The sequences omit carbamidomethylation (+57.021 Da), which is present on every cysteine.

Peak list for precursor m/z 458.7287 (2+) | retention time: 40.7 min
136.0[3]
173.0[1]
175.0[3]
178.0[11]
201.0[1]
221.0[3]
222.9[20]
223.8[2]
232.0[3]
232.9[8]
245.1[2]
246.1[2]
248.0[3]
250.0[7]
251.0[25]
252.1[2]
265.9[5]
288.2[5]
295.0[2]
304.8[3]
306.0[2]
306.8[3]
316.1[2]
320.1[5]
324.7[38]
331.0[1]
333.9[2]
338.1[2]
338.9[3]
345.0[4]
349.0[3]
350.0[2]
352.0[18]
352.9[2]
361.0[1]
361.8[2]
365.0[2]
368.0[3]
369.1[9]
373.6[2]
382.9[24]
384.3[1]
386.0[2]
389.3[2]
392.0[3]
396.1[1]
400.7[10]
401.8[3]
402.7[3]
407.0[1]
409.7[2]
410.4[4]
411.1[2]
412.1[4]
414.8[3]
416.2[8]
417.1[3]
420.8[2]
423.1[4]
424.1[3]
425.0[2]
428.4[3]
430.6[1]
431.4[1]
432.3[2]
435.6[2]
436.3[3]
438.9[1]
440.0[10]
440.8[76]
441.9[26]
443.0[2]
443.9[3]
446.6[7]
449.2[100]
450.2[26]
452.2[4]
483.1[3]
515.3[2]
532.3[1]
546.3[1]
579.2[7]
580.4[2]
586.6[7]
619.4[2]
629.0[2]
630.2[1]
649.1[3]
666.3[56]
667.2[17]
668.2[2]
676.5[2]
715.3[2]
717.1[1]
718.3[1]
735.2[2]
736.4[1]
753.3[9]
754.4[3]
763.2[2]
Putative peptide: YSSYQLR - 98%
Modified residues: none | Calculated mass: 915.4450 Da | Backbone bonds with an ion: 6 of 6 | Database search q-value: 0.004 | Precursor neutral mass: 915.443 Da
Labelled peaks:
mz,ion
175.0,y1
222.9,a2
232.9,b2-H2O
251.0,b2
288.2,y2
320.1,b3-H2O
324.7,y5-H2O 2+
338.1,b3
416.2,y3
417.1,y3 13C
449.2,p-H2O 2+
483.1,b4-H2O
579.2,y4
580.4,y4 13C
666.3,y5
667.2,y5 13C
753.3,y6
754.4,y6 13C

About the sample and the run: Material from Pieris rapae rapae was analysed. Enzyme used for proteolysis: trypsin. Instrument = Orbitrap Fusion Lumos; fragmentation = CID. Low-resolution MS/MS; allow 0.5 m/z on fragment masses.